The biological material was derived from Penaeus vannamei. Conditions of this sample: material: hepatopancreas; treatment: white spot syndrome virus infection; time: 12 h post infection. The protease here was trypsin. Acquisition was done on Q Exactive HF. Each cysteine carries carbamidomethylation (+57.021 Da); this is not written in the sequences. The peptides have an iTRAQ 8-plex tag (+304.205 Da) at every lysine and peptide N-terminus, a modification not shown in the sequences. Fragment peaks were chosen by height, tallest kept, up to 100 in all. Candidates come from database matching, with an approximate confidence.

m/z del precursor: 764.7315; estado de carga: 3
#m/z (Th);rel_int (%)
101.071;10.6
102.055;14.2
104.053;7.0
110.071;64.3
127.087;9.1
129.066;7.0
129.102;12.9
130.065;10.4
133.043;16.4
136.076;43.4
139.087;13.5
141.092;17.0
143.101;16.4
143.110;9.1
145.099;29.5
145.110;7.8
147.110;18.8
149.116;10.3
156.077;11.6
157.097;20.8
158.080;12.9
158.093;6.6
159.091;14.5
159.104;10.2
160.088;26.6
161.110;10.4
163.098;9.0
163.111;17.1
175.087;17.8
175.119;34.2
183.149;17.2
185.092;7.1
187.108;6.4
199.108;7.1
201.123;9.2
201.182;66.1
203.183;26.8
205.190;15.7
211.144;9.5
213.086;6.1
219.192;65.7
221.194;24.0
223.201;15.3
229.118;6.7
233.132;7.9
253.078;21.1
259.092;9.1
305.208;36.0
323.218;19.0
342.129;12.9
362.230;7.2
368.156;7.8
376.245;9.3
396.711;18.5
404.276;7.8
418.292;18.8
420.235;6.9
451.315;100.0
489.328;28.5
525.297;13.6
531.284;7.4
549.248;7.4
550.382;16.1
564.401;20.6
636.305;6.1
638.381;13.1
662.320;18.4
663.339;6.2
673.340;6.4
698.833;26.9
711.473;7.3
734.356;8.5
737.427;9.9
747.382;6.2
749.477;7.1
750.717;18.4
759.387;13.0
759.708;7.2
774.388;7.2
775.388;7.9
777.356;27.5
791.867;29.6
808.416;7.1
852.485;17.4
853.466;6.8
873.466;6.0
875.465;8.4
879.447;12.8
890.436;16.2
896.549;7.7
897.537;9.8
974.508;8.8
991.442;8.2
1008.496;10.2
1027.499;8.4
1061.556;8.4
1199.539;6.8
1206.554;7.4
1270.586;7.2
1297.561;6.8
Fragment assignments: {"451.32": "y1 +K", "550.38": "y2 +V", "749.48": "y4 +AQ", "896.55": "y5 +F", "418.29": "b1 +L", "489.33": "b2 +A", "808.42": "b5 +DM(ox)G", "879.45": "b6 +A", "1008.50": "b7 +E", "1297.56": "b9 +EC", "101.07": "imm Q", "102.06": "imm E", "104.05": "imm M", "133.04": "imm C(cam)", "305.21": "intact tag"}
Best candidate: LADM(ox)GAEECVFAQVK - fairly confident
Modifications: oxidation on M4 | Elemental formula: C85[13C]14H162N24[15N]2O31S2 | Calculated mass: 2291.1751 Da | Explained intensity: 19% | Bonds covered: 10 of 14 | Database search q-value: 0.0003 | Source protein: Putative epoxide hydrolase 4 (C7M84_014807, A0A3R7PHY9) | Residues: 300-314 | Protein's organism: Penaeus vannamei